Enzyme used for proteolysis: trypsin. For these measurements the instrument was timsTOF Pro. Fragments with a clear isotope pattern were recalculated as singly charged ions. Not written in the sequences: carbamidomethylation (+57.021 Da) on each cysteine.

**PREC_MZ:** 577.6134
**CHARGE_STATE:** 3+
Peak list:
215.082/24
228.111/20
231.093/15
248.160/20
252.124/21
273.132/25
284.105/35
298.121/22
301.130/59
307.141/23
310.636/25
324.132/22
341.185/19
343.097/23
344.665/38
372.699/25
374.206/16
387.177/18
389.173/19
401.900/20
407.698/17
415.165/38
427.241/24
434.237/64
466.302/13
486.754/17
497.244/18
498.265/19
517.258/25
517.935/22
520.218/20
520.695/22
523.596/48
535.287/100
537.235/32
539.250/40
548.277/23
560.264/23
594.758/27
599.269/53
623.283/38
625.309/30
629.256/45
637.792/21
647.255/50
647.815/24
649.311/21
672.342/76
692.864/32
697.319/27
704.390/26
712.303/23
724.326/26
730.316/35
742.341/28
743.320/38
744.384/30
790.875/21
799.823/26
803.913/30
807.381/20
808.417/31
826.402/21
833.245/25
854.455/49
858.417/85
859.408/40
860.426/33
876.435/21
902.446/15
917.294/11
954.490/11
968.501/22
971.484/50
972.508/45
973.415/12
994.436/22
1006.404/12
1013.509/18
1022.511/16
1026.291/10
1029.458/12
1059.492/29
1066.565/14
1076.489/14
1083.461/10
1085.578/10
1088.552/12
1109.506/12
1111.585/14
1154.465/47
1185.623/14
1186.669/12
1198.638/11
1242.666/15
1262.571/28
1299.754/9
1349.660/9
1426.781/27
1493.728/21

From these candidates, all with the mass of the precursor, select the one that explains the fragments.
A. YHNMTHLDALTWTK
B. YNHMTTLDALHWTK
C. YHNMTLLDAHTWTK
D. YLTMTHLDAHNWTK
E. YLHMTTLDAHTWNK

It is C, YHNMTLLDAHTWTK. How many b and y ions match? 11 for A, 8 for B, 14 for C, 6 for D and 3 for E.

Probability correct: 99%
Matched peaks: {"248.160": "y2", "434.237": "y3", "535.287": "y4", "672.342": "y5", "858.417": "y7", "971.484": "y8", "1185.623": "y10", "301.130": "b2", "415.165": "b3", "647.255": "b5", "324.132": "b5 2+", "1059.492": "b9", "649.311": "b11 2+", "742.341": "b12 2+", "1066.565": "y9-H2O", "629.256": "b5-H2O", "743.320": "b6-NH3", "273.132": "a2", "387.177": "a3"}